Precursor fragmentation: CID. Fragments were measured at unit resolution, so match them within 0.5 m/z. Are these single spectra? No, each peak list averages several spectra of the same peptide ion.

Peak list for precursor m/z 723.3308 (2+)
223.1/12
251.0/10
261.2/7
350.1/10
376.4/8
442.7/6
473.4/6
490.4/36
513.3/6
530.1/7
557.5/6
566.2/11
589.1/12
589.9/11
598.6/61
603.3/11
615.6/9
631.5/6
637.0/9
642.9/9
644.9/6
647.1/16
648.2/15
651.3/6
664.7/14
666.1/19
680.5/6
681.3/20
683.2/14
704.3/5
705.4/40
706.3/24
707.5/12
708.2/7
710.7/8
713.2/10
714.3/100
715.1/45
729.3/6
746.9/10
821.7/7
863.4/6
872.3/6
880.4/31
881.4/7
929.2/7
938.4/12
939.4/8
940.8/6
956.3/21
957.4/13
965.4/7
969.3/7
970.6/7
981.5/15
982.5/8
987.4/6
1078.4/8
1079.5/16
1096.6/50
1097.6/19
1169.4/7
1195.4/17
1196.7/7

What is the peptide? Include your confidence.
- SYVDTYNINDNK, probability 0.99

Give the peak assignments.
y(2) (261.2) | y(3) (376.4) | y(4) (490.4) | y(5) (603.3) | y(7) (880.4) | y(8) (981.5) | y(9) (1096.6) | y(10) (1195.4) | y(10) 2+ (598.6) | b(2) (251.0) | b(3) (350.1) | b(5) (566.2) | b(6) (729.3) | b(8) (956.3) | y(7)-NH3 (863.4) | y(9)-H2O (1078.4) | y(9)-NH3 (1079.5) | b(8)-H2O (938.4) | a(2) (223.1) | prec-H2O 2+ (714.3) | y(7) isotope (881.4) | b(8) isotope (957.4) | y(8) isotope (982.5) | y(9) isotope (1097.6)

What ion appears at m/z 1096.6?
m/z 1096.6, ion y(9), the last 9 residues (DTYNINDNK), charge 1+.

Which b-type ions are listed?
b2, b3, b5, b6 and b8.

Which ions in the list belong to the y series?
y2, y3, y4, y5, y7, y8, y9 and y10.

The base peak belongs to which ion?
At m/z 714.3: prec-H2O 2+, corresponding to the whole peptide after loss of water.